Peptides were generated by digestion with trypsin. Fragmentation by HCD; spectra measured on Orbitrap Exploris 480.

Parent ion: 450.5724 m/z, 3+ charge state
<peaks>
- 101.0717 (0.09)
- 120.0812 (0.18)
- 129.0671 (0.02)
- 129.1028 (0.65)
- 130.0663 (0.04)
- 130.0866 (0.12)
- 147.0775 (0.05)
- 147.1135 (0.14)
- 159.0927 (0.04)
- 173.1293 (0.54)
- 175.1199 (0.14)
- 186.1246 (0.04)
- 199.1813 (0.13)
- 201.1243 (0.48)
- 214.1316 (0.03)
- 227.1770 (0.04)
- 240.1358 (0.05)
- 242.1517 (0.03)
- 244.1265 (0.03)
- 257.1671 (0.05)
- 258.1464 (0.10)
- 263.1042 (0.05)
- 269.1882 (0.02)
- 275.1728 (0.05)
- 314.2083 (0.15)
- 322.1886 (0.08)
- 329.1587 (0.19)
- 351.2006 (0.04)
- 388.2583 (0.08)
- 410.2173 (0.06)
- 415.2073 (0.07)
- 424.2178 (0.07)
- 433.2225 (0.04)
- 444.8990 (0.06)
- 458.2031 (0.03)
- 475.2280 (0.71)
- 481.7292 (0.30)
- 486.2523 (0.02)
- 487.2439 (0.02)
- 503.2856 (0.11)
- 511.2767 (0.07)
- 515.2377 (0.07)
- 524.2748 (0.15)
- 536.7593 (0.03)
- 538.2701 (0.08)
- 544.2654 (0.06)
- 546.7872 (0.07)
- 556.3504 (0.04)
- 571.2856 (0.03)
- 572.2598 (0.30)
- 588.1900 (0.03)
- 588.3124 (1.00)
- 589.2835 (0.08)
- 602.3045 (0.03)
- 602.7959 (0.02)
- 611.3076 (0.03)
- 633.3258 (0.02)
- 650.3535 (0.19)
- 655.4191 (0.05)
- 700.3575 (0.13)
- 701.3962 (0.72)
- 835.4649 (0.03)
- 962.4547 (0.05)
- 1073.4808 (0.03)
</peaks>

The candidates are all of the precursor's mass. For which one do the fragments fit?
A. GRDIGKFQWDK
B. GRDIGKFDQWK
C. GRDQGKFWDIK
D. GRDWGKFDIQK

Candidate D: GRDWGKFDIQK. The number of matched b and y ions is 5 for A, 5 for B, 5 for C and 17 for D.

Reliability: secure, 99%
Assignments:
129.1028: y1-H2O+
572.2598: b5+
481.7292: b8++
329.1587: b3+
650.3535: y5+
120.0812: immonium F
147.1135: y1+
700.3575: b6+
130.0866: y1-NH3+
503.2856: y4+
258.1464: y2-NH3+
101.0717: immonium Q
538.2701: b9++
388.2583: y3+
424.2178: b7++
511.2767: y8++
515.2377: b4+
415.2073: b7-H2O++
544.2654: a5+
444.8990: p-NH3+++
962.4547: b8+
275.1728: y2+
159.0927: immonium W
602.3045: b10++
214.1316: b2+
835.4649: y7+
487.2439: a4+
486.2523: y4-NH3+
633.3258: y5-NH3+